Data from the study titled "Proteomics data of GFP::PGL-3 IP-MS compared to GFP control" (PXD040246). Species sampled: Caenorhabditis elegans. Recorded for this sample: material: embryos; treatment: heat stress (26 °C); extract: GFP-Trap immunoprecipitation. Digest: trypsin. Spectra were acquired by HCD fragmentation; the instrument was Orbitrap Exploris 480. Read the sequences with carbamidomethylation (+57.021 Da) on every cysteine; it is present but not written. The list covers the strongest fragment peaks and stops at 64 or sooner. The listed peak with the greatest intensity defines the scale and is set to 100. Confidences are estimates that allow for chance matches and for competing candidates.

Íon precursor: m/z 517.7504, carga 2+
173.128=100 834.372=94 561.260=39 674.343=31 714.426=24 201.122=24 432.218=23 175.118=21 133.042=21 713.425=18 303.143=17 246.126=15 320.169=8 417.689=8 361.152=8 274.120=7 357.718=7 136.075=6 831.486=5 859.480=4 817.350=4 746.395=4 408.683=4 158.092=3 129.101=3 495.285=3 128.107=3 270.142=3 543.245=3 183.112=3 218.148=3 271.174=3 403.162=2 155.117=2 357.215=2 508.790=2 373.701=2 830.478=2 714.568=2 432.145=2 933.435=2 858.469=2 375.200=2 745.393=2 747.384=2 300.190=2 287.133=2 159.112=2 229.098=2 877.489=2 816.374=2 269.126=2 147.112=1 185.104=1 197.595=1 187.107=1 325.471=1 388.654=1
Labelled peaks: [(175.118, "y1+ +R"), (375.200, "y3+ +AE"), (432.218, "y4+ +G"), (561.260, "y5+ +E"), (674.343, "y6+ +L"), (834.372, "y7+ +C"), (417.689, "y7++"), (933.435, "y8+ +V"), (201.122, "b2+ +TV"), (361.152, "b3+ +C"), (158.092, "y1-NH3+"), (287.133, "y2-NH3+"), (543.245, "y5-H2O+"), (817.350, "y7-NH3+"), (408.683, "y7-H2O++"), (183.112, "b2-H2O+"), (173.128, "a2+"), (246.126, "internal CL-CO"), (274.120, "internal CL"), (403.162, "internal CLE"), (133.042, "imm(C(cam))")]
Call: TVCLEGAER - confident, 99%
Chemical formula: C41H71N13O16S | Intensity explained: 73% | Cleavages seen: 7 of 8 | Protein match: Glutamine synthetase (gln-3, Q9U307) | Protein positions: 363-371 | Order not fixed by the main ion series: A7-E8